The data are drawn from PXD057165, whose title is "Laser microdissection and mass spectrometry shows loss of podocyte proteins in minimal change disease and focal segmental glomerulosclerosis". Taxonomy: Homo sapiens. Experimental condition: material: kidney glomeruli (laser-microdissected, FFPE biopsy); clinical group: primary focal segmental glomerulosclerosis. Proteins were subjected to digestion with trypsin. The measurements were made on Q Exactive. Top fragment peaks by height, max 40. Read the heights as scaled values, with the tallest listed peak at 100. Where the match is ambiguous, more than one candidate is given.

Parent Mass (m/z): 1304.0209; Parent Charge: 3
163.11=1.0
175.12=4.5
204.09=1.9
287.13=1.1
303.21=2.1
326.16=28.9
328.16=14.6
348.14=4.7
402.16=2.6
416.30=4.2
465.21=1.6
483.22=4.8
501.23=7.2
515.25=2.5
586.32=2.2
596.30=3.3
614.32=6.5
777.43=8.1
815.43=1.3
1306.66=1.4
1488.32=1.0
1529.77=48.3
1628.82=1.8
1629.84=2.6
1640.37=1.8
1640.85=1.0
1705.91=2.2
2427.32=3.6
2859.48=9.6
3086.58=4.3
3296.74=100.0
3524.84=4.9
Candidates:
  VGSAADIPINISETDLSLLTATVVPPSGREEPC[+47.9847]LLKR 35%
Marked peaks: 3296.74 y_30 | 1529.77 y_13 | 2859.48 y_26 | 777.43 y_6 | 501.23 b_6 | 614.32 b_7 | 3524.84 y_32 | 483.22 b_6-H2O | 175.12 y_1 | 3086.58 y_28 | 416.30 y_3 | 2427.32 y_22 | 586.32 a_7 | 303.21 y_2 | 1640.37 y_30-NH3++ | 287.13 internal-GSAA